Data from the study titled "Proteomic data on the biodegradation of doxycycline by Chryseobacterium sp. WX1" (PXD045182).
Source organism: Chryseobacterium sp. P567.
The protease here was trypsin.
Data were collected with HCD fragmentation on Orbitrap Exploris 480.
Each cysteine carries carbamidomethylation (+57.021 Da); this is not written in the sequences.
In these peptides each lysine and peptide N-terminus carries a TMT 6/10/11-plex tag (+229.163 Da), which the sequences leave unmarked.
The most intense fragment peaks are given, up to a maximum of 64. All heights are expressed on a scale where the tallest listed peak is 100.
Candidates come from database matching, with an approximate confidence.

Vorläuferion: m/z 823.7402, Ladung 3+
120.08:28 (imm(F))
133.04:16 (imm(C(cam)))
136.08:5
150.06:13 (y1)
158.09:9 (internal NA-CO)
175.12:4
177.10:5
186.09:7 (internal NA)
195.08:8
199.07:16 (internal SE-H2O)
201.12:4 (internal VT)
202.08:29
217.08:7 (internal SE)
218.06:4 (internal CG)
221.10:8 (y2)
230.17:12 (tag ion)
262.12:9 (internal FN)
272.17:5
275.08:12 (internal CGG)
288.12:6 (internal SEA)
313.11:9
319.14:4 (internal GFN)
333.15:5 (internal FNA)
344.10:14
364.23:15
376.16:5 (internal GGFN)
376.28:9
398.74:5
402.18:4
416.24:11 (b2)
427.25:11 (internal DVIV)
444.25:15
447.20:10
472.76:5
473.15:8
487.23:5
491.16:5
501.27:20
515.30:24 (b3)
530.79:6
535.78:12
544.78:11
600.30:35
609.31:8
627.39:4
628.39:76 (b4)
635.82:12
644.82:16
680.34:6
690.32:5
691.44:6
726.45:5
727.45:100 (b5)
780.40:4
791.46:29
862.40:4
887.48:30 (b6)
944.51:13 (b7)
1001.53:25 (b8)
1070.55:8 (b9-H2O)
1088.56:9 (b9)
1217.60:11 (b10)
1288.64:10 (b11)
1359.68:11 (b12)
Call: ADVIVCGGSEAAVTASGVGGFNAM (0.99)
Mods: only the fixed ones; Calculated monoisotopic mass: 2468.1879 Da; Precursor mass error: +4.4 ppm; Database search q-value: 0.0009; Observed mass: 2468.199 Da; Cleavage: one end was not made by the enzyme; Order not fixed by the main ion series: A1-D2, V13-N22